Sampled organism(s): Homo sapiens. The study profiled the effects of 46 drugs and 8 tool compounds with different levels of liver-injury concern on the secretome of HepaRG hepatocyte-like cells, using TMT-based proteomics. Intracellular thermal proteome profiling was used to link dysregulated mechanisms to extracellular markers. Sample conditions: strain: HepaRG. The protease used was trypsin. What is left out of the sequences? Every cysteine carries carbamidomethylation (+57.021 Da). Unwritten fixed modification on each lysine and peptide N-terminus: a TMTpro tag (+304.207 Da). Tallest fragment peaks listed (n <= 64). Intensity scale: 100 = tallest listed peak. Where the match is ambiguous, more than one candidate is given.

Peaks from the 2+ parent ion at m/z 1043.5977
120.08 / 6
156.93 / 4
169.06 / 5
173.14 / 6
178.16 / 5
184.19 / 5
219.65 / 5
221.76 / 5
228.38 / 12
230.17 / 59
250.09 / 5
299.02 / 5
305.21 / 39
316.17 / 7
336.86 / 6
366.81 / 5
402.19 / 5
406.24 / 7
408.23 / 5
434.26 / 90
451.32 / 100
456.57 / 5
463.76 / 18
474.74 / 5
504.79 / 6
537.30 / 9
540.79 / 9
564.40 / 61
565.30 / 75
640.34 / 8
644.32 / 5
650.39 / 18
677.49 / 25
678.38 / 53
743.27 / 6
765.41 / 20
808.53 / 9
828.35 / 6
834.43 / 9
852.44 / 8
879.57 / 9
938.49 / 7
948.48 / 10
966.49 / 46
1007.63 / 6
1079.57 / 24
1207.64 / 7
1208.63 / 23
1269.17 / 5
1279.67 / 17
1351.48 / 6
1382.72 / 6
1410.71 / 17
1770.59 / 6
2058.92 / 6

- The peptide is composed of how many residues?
  Residue count: 13.

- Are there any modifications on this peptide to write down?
  No, nothing to report.

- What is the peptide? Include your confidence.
  EMISSNIQAMIIK [very high, 99%]

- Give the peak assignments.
  451.32 is y1 | 564.40 is y2 | 677.49 is y3 | 808.53 is y4 | 879.57 is y5 | 1007.63 is y6 | 434.26 is b1 | 565.30 is b2 | 678.38 is b3 | 765.41 is b4 | 852.44 is b5 | 966.49 is b6 | 1079.57 is b7 | 1207.64 is b8 | 834.43 is b5-H2O | 948.48 is b6-H2O | 537.30 is a2 | 650.39 is a3 | 938.49 is a6 | 316.17 is internal AMI | 305.21 is intact tag

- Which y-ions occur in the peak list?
  y1, y2, y3, y4, y5 and y6.

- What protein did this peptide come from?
  Diphthine--ammonia ligase (DPH6, Q7L8W6), residues 152 to 164.

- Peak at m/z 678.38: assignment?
  The signal at m/z 678.38 is annotated b3: the first 3 residues (EMI), charge 1+.

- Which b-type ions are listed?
  b1, b2, b3, b4, b5, b6, b7 and b8.